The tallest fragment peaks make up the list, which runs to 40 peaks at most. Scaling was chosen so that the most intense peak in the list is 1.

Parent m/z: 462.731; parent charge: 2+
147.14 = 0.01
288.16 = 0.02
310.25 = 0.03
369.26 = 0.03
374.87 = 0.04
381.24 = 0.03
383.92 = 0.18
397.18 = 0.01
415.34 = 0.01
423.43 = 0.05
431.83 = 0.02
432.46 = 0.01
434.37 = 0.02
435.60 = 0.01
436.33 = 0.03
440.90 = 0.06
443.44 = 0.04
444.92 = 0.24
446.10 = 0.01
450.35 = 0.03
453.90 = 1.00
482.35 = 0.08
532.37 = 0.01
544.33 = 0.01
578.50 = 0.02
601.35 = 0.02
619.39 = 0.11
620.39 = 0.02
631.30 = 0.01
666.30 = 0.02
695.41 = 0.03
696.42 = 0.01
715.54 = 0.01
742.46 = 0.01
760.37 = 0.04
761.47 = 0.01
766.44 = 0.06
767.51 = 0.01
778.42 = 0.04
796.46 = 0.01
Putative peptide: GTFHTSFK
Confidence in the match: near certain, 99%
Theoretical neutral mass: 923.4501 Da; Backbone bonds with an ion: 6 of 7; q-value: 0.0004; Stretches of unproven order: G1-T2
Assignments:
147.14 = 0.01 [y1]
288.16 = 0.02 [unknown]
310.25 = 0.03 [y5++]
369.26 = 0.03 [unknown]
374.87 = 0.04 [y6-H2O++]
381.24 = 0.03 [y3]
383.92 = 0.18 [y6++]
397.18 = 0.01 [unknown]
415.34 = 0.01 [unknown]
423.43 = 0.05 [unknown]
431.83 = 0.02 [unknown]
432.46 = 0.01 [unknown]
434.37 = 0.02 [unknown]
435.60 = 0.01 [unknown]
436.33 = 0.03 [unknown]
440.90 = 0.06 [unknown]
443.44 = 0.04 [b4]
444.92 = 0.24 [unknown]
446.10 = 0.01 [unknown]
450.35 = 0.03 [unknown]
453.90 = 1.00 [parent-H2O++]
482.35 = 0.08 [y4]
532.37 = 0.01 [unknown]
544.33 = 0.01 [b5]
578.50 = 0.02 [unknown]
601.35 = 0.02 [y5-H2O]
619.39 = 0.11 [y5]
620.39 = 0.02 [y5 M+1]
631.30 = 0.01 [b6]
666.30 = 0.02 [unknown]
695.41 = 0.03 [unknown]
696.42 = 0.01 [unknown]
715.54 = 0.01 [unknown]
742.46 = 0.01 [unknown]
760.37 = 0.04 [b7-H2O]
761.47 = 0.01 [b7-H2O M+1]
766.44 = 0.06 [y6]
767.51 = 0.01 [y6 M+1]
778.42 = 0.04 [b7]
796.46 = 0.01 [unknown]

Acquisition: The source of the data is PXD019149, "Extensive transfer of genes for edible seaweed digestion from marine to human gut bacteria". The sample derives from Bacteroides thetaiotaomicron. Recorded for this sample: strain: 3731. Peptides were generated by digestion with trypsin. For these measurements the instrument was LTQ Orbitrap Classic and fragmentation was done by CID. Fragment tolerance: 0.5 m/z.